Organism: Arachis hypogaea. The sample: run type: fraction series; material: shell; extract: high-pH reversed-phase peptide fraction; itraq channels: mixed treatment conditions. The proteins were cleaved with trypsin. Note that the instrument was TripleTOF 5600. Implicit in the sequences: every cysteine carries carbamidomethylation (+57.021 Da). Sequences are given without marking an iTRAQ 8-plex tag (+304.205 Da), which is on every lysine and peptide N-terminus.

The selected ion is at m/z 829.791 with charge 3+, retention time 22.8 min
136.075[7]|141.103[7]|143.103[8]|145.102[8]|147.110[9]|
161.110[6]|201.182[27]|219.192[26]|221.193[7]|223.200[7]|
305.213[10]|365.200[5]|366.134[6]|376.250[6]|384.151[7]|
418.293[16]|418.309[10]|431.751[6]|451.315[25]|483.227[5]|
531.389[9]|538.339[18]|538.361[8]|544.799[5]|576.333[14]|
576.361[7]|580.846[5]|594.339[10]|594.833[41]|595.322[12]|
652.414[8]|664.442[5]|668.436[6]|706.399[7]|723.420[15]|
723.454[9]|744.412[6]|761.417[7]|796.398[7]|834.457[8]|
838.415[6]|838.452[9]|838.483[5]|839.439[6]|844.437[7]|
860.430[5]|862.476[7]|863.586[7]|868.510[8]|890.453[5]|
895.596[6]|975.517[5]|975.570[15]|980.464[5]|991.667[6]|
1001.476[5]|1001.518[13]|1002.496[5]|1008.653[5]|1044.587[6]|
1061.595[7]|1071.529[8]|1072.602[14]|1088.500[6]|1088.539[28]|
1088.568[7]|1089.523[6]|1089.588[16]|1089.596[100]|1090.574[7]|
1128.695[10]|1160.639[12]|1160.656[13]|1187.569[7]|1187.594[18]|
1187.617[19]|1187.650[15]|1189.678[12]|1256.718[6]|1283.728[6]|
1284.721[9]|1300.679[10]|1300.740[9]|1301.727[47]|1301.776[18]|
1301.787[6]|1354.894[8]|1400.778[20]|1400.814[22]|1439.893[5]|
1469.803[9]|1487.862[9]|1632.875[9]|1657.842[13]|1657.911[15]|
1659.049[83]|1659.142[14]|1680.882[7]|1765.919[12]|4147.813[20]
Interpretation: RNGQTLNVLVSYDANSK, probability 90%
Molecular formula: C93[13C]14H179N31[15N]2O34; Monoisotopic mass: 2486.3703 Da; Matched intensity: 19%; Bond coverage: 9 of 16; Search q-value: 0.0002; Observed mass: 2486.351 Da
Peaks accounted for:
1088.539: y7
451.315: y1
1187.617: y8
1187.650: b8
723.420: y4
1001.518: y6
1300.679: y9
594.339: b8 2+
838.452: y5
1284.721: b9-NH3 isotope
1469.803: b11-NH3
1300.740: b9
1632.875: b12-NH3
1071.529: y7-NH3
538.361: y2
844.437: b5-NH3
706.399: y4-NH3
136.075: immonium Y
1283.728: b9-NH3
975.517: b15 2+
544.799: b7 2+